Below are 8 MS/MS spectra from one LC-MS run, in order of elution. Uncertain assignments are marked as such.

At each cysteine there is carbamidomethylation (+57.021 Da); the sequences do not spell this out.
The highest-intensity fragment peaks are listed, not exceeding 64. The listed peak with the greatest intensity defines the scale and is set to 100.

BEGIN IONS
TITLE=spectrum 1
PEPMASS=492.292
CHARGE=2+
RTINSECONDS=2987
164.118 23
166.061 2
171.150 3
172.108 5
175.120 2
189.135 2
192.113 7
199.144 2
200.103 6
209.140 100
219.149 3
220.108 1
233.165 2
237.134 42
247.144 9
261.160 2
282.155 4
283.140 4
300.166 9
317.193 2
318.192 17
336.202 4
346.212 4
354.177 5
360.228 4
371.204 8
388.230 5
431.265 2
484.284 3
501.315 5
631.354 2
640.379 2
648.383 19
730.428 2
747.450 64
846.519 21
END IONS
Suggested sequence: HVVFIAQR[Methyl] - high, 90%
Peak labels:
a2 209.140
y6 747.450
b2 237.134
y7 846.519
y5 648.383
b3-18 318.192
internal-VF 247.144
y2-17 300.166
y3-17 371.204
internal-AQ 200.103
y1-17 172.108
y4 501.315
y3 388.230
internal-VVF 346.212
internal-VFI 360.228
b3 336.202
internal-VF-28 219.149
internal-VV-28 171.150
y4-17 484.284
y2 317.193
y1 189.135
internal-VFIA 431.265
internal-FI-28 233.165
y6-17 730.428
y5-17 631.354
internal-VV 199.144
internal-FI 261.160

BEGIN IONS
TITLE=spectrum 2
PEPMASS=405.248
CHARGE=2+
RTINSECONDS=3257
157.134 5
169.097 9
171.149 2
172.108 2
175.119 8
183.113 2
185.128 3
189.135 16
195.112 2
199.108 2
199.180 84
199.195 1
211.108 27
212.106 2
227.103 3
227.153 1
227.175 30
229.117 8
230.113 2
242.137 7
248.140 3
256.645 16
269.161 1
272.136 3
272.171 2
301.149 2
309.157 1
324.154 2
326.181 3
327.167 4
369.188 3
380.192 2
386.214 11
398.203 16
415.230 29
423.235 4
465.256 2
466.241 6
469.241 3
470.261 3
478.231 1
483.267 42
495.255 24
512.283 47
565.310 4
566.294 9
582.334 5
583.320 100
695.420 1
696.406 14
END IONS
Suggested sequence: IIAPPER[Methyl] - moderate, 65%; alternatively IIAPPE[Methyl]R - very low, 20%
The site of the modification is ambiguous.
Peak labels (best match):
y5 583.320
a2 199.180
y4 512.283
b2 227.175
y3 415.230
y4-17 495.255
y4^2+ 256.645
y1 189.135
y3-17 398.203
y6 696.406
y5-17 566.294
internal-AP 169.097
internal-IA-28 157.134
y5-18 565.310
internal-PE 227.103
internal-IA 185.128
internal-PPE 324.154
internal-PP 195.112
y2-17 301.149
y1-17 172.108
internal-PE-28 199.108

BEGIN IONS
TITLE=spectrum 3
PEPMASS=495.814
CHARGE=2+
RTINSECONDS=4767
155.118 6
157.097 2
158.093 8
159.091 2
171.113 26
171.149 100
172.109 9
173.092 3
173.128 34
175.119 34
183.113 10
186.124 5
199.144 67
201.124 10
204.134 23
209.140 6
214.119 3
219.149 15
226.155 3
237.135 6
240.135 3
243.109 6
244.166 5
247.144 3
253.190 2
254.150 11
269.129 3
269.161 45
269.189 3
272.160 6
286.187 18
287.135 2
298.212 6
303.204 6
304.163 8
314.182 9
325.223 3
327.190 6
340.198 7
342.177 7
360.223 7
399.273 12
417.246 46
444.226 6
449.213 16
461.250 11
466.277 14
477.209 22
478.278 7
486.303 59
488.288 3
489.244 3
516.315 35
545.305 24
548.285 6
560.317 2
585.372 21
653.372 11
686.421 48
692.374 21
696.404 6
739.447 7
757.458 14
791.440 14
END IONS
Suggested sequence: unassigned

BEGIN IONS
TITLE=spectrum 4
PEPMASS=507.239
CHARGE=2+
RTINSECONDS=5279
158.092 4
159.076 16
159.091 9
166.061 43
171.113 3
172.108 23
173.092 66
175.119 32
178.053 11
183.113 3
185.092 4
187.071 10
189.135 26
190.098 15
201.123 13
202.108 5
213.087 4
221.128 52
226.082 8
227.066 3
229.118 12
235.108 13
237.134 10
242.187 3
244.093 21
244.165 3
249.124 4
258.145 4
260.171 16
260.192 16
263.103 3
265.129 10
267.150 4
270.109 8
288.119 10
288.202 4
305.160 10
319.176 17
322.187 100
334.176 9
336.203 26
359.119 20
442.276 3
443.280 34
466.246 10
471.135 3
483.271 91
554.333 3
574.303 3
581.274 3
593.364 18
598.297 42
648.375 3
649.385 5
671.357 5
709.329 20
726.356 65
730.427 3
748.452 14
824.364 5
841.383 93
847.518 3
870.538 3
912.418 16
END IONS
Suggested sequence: TADQDFFR[Methyl] - moderate, 80%
Peak labels:
y6 841.383
y3 483.271
b2 173.092
y5 726.356
y4 598.297
y2 336.203
y1 189.135
y1-17 172.108
internal-DQ 244.093
internal-DQD 359.119
y5-17 709.329
y2-17 319.176
y7 912.418
internal-AD-28 159.076
internal-DF-28 235.108
b3 288.119
internal-AD 187.071
y3-17 466.246
b3-18 270.109
y6-17 824.364
internal-DF 263.103
y4-17 581.274

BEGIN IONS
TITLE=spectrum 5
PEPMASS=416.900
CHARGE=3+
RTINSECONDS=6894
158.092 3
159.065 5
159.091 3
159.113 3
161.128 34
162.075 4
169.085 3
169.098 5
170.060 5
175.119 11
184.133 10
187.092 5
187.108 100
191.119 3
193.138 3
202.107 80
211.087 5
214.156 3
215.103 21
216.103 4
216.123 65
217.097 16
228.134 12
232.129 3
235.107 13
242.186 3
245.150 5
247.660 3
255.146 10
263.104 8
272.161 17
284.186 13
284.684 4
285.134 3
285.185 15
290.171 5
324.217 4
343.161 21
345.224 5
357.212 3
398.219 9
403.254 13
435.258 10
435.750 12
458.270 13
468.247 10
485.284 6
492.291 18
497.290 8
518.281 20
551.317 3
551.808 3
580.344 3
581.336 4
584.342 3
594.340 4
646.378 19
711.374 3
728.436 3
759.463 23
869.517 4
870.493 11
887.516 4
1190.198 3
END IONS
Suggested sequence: FDVQLKDLE[Methyl]K - low, 45%; alternatively FDVQLKDLEK[Methyl] - low, 40%
The site of the modification is ambiguous.
Peak labels (best match):
y6 759.463
internal-DVQ 343.161
y4 518.281
y5 646.378
y2-18 272.161
a2 235.107
y3 403.254
y7-17^2+ 435.750
y7-17 870.493
y7-18^2+ 435.258
b2 263.104
y8-17^2+ 485.284
y2 290.171
y7-18 869.517
y7 887.516
y9^2+ 551.317
internal-LKD 357.212

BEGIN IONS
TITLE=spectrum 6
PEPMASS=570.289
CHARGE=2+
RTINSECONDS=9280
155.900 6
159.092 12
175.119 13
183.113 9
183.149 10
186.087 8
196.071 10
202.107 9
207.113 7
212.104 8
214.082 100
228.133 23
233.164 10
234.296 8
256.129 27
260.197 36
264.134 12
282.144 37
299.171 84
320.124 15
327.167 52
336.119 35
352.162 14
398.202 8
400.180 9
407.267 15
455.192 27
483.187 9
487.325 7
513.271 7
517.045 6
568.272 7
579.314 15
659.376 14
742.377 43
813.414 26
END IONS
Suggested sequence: [Formyl]-ANLAYGDFIK - high, 90%
Peak labels:
b2 214.082
a3 299.171
b3 327.167
y6 742.377
y2 260.197
internal-YGD 336.119
y7 813.414
internal-NL 228.133
y5 579.314
y3 407.267
internal-GDF 320.124
b2-18 196.071
internal-YGDF 483.187
b4 398.202
a2 186.087

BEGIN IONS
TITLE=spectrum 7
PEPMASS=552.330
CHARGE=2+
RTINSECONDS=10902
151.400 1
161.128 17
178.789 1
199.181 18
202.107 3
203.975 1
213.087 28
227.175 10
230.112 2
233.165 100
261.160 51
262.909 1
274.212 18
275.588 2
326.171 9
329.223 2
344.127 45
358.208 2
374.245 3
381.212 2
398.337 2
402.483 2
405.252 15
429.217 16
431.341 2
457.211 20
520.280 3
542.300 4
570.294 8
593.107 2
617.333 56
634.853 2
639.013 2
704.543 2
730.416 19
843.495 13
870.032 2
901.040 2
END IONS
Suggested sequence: none found

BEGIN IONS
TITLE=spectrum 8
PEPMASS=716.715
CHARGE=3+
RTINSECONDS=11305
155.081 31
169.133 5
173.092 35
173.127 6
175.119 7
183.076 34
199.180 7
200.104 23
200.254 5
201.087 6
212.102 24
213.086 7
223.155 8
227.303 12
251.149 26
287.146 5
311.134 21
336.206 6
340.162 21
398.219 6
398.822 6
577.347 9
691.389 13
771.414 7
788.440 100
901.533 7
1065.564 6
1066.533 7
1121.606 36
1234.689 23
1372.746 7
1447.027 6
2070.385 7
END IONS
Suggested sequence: EAQTSFLHLGYLPNQLFR[Methyl] - very low, 30%
Peak labels:
y6 788.440
y9 1121.606
a2 173.092
b2-18 183.076
internal-LH 251.149
internal-PN 212.102
y10 1234.689
internal-AQ 200.104
internal-PNQ 340.162
b3-18 311.134
y5 691.389
y4 577.347
internal-LH-28 223.155
b10-18 1066.533
y7 901.533
y6-17 771.414
b2 201.087
y2 336.206
internal-FLH 398.219

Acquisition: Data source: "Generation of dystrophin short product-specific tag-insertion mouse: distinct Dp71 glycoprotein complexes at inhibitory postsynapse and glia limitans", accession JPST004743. Biological source: Mus musculus. Anti-HA immunoprecipitation of Dp71 complexes from adult mouse brain tissue; LC-MS/MS on a Q Exactive. Proteolysis: trypsin. Measured on Q Exactive (HCD).